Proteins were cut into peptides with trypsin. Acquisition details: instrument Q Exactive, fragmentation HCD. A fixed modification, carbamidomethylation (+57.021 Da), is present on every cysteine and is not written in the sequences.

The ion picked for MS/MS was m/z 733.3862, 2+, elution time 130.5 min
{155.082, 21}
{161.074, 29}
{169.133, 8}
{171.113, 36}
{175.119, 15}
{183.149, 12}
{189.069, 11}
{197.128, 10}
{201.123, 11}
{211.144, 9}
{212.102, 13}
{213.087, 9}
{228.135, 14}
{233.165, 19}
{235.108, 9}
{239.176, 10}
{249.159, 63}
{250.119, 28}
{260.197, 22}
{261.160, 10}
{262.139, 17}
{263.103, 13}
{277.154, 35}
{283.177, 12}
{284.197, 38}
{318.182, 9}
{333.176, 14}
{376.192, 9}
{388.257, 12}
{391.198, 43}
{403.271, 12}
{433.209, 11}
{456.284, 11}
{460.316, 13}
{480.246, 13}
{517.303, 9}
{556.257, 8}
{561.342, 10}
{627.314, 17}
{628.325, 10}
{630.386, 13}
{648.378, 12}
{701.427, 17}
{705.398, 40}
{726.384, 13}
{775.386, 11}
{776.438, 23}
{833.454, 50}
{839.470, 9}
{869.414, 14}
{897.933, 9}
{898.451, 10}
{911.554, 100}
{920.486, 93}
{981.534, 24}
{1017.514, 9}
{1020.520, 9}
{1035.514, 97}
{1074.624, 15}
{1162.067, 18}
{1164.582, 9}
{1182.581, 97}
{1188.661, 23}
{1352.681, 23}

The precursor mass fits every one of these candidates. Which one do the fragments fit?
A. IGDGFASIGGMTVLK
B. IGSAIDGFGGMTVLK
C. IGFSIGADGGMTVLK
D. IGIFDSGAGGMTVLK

D, which is IGIFDSGAGGMTVLK. Matches (b and y ions) = 6 for A, 6 for B, 7 for C and 12 for D.

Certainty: 99%
Fragment annotation:
171.11: b2
260.20: y2
284.20: b3
318.18: GIF internal
433.21: GIFD internal
460.32: y4
648.38: y6
705.40: y7
776.44: y8
833.45: y9
920.49: y10
1035.51: y11
1164.58: y12-H2O
1182.58: y12
1352.68: y14
Probably co-isolated: YLNYPIALEGALK, charge 2, m/z 732.91; its peaks: b2 277.15, y4 388.26, b3 391.20, y6 630.39, y9 911.55, y10 1074.62, y11 1188.66